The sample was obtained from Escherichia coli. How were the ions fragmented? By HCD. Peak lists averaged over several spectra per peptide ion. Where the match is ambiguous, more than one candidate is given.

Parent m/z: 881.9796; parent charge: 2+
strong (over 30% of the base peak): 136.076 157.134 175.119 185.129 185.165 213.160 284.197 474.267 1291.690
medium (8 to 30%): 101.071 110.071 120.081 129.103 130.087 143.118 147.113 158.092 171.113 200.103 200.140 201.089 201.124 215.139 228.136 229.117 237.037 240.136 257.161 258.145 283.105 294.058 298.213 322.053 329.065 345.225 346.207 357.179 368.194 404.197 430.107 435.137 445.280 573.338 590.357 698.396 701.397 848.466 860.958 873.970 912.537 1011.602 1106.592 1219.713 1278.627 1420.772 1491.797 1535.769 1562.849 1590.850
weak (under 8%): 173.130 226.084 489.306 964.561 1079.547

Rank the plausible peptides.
{"IAIV(+15.99)NMGSLFQQVAQK": 0.99}

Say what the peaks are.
[(147.11, "y1 +K"), (346.21, "y3 +AQ"), (445.28, "y4 +V"), (573.34, "y5 +Q"), (701.40, "y6 +Q"), (848.47, "y7 +F"), (185.13, "b2 +IA"), (298.21, "b3 +I"), (129.10, "y1-H2O"), (130.09, "y1-NH3"), (257.16, "y2-H2O"), (258.15, "y2-NH3"), (157.13, "a2"), (404.20, "int(FQQ)"), (101.07, "Imm-Q"), (120.08, "Imm-F")]